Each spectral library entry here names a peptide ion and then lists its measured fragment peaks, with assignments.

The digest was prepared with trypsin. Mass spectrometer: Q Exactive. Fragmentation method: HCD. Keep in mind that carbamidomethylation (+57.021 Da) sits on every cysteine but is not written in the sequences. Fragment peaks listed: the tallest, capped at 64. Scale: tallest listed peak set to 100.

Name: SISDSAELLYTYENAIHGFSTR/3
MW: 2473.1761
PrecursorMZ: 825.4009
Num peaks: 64
173.13 100 a2
175.12 6 y1
201.12 27 b2
203.07 4 int(SD)
213.16 6
215.14 6 int(EL-CO)
238.12 6
240.10 7
243.13 6 int(EL)
244.09 4 int(EN)
265.12 5 int(YT)
272.09 8 int(SDS-H2O)
288.12 6 int(SAE)
290.10 4 int(SDS)
314.17 5 int(AEL)
341.15 7
343.13 6
355.20 4
363.20 8 y3
401.20 7 int(SAEL)
416.26 5
486.29 7
490.18 8
510.26 9 y4
516.23 5
519.26 6
567.30 28 y5
574.33 7
585.25 7
603.27 10
629.31 5
672.28 5 b7-H2O
698.34 11 y12^2
704.35 46 y6
716.34 6
759.42 6
779.87 13 y13^2
780.37 16 y13^2 isotope
807.57 4
817.44 14 y7
836.42 7 y14^2
836.91 12
888.47 12 y8
889.46 7
892.96 7 y15^2
893.45 9
951.45 4
957.48 5 y16^2
957.97 4
969.49 4
993.00 5 y17^2
1002.51 26 y9
1003.50 16
1037.51 8
1131.56 15 y10
1137.56 8
1138.05 9
1294.62 20 y11
1324.78 4
1395.67 30 y12
1558.74 22 y13
1559.74 26 y13 isotope
1671.83 11 y14
1672.80 9
Probability: 99%

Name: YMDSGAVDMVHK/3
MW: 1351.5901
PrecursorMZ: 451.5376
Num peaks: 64
101.07 5
104.05 8 imm M
110.07 24 imm H
119.05 4
120.08 7
129.07 5
129.10 8 y1-H2O
130.09 5 y1-NH3
132.07 21
136.08 100 imm Y
143.12 4
145.06 5
147.04 3
147.11 7 y1
148.06 4
173.13 6
175.02 3
175.07 5
175.12 8
185.17 3
193.10 4
201.12 3
203.07 4
207.11 5
214.08 3
216.10 5 int(SGA)
219.08 3
219.11 33
221.09 5
225.10 4
232.09 3
242.08 7 int(DSG-H2O)
247.08 4
260.09 5 int(DSG)
266.16 9 y2-H2O
267.12 14 a2
284.17 13 y2
292.13 10
299.17 4
329.19 3
331.13 5 int(DSGA)
345.22 4
383.24 4 y3
386.22 15
404.72 9
444.29 16
485.28 16
496.76 17
514.28 6 y4
532.28 13
557.38 15
629.31 11 y5
642.32 4
670.46 4
671.36 19
672.38 9
674.33 4
728.37 6 y6
729.39 4
743.46 9
771.45 3
772.46 4
895.45 5
992.51 5
Probability: 99%

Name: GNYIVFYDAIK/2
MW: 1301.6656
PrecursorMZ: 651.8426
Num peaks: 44
115.97 3
120.08 22 imm F
127.05 16
129.10 7 y1-H2O
130.09 10 y1-NH3
136.08 100 imm Y
147.11 23 y1
155.05 15 b2-NH3
172.07 50 b2
233.09 4
235.92 4
241.31 4
242.28 9
247.15 6 int(VF)
249.16 18 int(YI-CO)
260.20 8 y2
277.15 8 int(YI)
283.14 6 int(FY-CO)
290.11 21
307.14 9 a3
311.14 5 int(FY)
317.12 4 b3-H2O
318.11 4 b3-NH3
331.23 17 y3
335.13 52 b3
350.13 13 int(YDA)
385.18 4
403.20 21
426.16 14 int(FYD)
433.20 5
434.20 3
446.26 9 y4
448.22 8 b4
497.20 18 int(FYDA)
568.27 4
596.27 12
609.32 15 y5
756.39 27 y6
767.54 4
855.46 43 y7
968.54 14 y8
1184.08 4
1225.92 4
1323.06 4
Probability: 99%

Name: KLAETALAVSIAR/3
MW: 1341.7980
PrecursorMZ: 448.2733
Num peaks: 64
100.11 6
103.04 5
114.07 4
120.08 10
129.10 12
130.09 3
136.08 17
143.12 14 int(AV-CO)
147.11 4
149.02 7
155.12 4
157.13 5 int(LA-CO)
158.09 5 y1-NH3
166.05 4
167.03 4
167.06 5
171.11 7 int(AV)
173.13 13 int(SI-CO)
175.12 24 y1
185.13 9 int(LA)
187.11 4 int(VS)
193.06 4
201.12 5 int(SI)
221.06 5
229.13 10 y2-NH3
246.16 14 y2
248.16 5
249.16 5
313.22 5 b3
319.20 3
355.16 4
359.03 4
359.24 18 y3
360.03 5
361.03 22
362.03 24
363.02 5
368.92 7
373.17 6 int(AETA)
406.92 4
420.75 4
432.28 3
446.27 100 y4
452.74 6
468.25 5
486.26 4
517.79 4
525.30 8 b5-H2O
527.33 3 y5-H2O
543.31 10 b5
545.34 54 y5
549.80 6
586.36 7 a6
596.34 10 b6-H2O
614.35 40 b6
616.38 50 y6
620.32 4
699.44 7 a7
727.43 24 b7
729.46 9 y7
730.45 4
769.49 4
780.45 3
798.47 22 b8
Probability: 99%